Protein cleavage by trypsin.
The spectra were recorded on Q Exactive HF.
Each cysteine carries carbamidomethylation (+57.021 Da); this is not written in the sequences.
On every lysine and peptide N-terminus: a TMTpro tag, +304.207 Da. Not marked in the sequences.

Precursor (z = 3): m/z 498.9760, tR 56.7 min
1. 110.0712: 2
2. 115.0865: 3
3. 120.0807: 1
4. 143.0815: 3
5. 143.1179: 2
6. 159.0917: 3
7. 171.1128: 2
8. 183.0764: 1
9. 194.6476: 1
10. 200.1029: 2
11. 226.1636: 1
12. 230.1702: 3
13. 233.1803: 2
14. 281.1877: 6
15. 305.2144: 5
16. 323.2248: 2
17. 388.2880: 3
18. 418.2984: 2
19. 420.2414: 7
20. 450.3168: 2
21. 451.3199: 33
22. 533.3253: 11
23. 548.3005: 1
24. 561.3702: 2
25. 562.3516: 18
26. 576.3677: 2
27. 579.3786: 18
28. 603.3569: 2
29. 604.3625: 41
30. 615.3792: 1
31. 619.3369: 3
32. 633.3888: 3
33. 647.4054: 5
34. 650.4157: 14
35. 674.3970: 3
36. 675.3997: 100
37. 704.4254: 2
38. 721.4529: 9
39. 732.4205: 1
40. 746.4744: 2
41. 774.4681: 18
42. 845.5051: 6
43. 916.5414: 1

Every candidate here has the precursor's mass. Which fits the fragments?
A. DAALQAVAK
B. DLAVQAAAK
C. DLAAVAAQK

It is C, DLAAVAAQK.

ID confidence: firm
Peak identities: internal AA-CO 115.0865, internal AA 143.0815, internal AV-CO 143.1179, internal AV 171.1128, internal AQ 200.1029, y1++ 226.1636, tag ion 305.2144, b1 420.2414, y1 451.3199, b2 533.3253, y2-H2O 561.3702, y2-NH3 562.3516, a3 576.3677, y2 579.3786, b3 604.3625, y3-NH3 633.3888, a4 647.4054, y3 650.4157, b4 675.3997, y4-NH3 704.4254, y4 721.4529, a5 746.4744, b5 774.4681, b6 845.5051, b7 916.5414